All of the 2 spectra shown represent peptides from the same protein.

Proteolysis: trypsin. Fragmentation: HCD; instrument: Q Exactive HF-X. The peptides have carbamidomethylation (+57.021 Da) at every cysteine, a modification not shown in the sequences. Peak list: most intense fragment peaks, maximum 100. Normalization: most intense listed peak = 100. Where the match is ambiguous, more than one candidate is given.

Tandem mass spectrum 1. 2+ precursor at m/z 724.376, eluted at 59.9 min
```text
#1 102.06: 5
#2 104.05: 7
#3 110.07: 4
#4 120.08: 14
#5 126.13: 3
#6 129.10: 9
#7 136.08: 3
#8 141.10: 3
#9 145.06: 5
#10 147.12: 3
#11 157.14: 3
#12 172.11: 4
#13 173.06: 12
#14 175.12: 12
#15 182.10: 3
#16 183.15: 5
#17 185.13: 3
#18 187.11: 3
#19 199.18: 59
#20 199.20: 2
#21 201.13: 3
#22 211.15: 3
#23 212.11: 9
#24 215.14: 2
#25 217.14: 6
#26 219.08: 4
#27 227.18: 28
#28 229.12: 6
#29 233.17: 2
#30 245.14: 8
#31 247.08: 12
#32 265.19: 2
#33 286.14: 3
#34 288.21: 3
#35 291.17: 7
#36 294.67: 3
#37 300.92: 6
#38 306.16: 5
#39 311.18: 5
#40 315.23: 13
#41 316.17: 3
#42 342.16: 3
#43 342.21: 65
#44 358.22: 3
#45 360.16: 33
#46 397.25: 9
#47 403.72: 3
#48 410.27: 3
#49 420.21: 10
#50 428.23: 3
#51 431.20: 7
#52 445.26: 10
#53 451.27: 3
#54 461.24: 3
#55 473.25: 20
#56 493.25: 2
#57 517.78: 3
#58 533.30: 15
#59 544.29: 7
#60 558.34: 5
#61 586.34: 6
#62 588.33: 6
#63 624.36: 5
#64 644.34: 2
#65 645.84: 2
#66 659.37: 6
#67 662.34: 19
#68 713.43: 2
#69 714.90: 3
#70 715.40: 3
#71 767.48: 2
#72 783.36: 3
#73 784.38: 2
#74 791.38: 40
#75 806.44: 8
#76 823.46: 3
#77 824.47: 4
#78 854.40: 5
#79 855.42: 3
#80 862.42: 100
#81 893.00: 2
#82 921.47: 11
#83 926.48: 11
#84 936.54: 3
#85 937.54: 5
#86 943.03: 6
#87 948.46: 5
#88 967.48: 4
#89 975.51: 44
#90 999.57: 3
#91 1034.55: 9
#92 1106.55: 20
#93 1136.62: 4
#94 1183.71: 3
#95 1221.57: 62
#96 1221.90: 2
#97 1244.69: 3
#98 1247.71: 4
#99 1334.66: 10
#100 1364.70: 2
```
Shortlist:
  ILDMLAEELNMR, probability 99%
What each peak is: y1 +R 175.12, y2 +M 306.16, y3 +N 420.21, y4 +L 533.30, y5 +E 662.34, y6 +E 791.38, y7 +A 862.42, y8 +L 975.51, y9 +M 1106.55, y10 +D 1221.57, y11 +L 1334.66, b2 +IL 227.18, b3 +D 342.21, b4 +M 473.25, b5 +L 586.34, a2 199.18, a4 445.26, a5 558.34, int. LA-CO 157.14, int. LA 185.13, int. LD-CO 201.13, int. ML-CO 217.14, int. DM-CO 219.08, int. LD 229.12, int. ML 245.14, int. DM 247.08, int. MLA 316.17, int. LDM 360.16, int. DMLA 431.20, immonium E 102.06, immonium M 104.05

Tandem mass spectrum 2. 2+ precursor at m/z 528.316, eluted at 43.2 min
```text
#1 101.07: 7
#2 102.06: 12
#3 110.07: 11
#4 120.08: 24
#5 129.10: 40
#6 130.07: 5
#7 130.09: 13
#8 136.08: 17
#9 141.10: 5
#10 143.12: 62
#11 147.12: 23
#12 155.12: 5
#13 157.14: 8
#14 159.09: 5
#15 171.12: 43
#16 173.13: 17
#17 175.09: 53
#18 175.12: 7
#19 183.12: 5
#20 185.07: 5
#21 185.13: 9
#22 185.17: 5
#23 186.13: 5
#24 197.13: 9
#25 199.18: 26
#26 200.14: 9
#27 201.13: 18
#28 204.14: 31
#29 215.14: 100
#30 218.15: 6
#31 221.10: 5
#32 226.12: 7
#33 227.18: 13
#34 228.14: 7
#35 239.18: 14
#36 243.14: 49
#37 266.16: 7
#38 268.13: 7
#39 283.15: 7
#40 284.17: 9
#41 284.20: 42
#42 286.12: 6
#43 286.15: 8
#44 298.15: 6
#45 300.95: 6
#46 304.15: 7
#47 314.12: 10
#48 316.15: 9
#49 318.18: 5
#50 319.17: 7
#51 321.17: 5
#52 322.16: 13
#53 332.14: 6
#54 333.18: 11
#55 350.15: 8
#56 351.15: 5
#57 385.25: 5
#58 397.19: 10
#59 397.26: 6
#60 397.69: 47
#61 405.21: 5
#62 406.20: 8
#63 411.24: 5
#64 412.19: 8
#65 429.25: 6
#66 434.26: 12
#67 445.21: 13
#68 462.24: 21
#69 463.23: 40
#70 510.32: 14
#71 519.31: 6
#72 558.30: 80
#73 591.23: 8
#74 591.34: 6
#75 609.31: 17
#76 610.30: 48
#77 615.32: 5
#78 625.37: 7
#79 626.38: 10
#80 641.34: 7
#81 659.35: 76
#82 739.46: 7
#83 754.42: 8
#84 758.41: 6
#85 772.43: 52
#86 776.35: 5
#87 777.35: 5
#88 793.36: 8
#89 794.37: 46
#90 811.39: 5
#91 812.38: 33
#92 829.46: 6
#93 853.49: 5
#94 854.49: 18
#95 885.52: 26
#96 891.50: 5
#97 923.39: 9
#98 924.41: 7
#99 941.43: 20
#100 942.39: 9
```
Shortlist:
  GLLLTPQGEK, probability 98%
What each peak is: y1 +K 147.12, y3 +GE 333.18, y5 +PQ 558.30, y6 +T 659.35, y7 +L 772.43, y8 +L 885.52, b2 +GL 171.12, b3 +L 284.20, y1-H2O 129.10, y1-NH3 130.09, y3-NH3 316.15, y6-H2O 641.34, y6-H2O 2+ 321.17, y7-H2O 754.42, y8-H2O 2+ 434.26, a2 143.12, parent-H2O 2+ 519.31, int. PQGE 412.19, immonium Q 101.07, immonium E 102.06

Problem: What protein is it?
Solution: LysR family transcriptional regulator (ccpC, A0A1D2JZU7, Brochothrix thermosphacta).

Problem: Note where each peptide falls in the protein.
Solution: ILDMLAEELNMR (8-19), GLLLTPQGEK (54-63).

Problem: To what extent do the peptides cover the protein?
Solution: They cover 22 of 296 residues (7%).